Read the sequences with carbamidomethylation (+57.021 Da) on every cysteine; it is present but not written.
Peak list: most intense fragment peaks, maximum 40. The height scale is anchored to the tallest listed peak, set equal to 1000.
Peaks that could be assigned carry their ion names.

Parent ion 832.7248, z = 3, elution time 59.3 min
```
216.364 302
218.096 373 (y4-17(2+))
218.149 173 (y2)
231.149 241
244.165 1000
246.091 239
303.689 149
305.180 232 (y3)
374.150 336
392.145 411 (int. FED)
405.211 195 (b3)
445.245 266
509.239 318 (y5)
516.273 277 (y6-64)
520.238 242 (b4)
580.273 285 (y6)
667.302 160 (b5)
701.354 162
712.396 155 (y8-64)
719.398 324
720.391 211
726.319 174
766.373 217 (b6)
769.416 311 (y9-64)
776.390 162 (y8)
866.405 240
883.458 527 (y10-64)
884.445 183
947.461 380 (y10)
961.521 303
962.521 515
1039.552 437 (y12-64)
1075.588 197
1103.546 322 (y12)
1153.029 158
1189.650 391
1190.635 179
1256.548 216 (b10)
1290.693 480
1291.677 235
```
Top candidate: KFEDFVFNDNHGVNGPVAGM(ox)SAK
Match probability: 0.99
Other possibilities: -
Formula: C110H162N30O35S
Calculated monoisotopic mass: 2495.1540 Da
Share of listed intensity explained: 46%
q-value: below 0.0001
Order not shown by the fragments: K1-E3, F7-N10, G12-V13, N14-G15, P16-V17, G19-M20, A22-K23

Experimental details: The specimen is from Streptococcus mutans serotype C. Protein cleavage by trypsin. The instrument used was Q Exactive HF.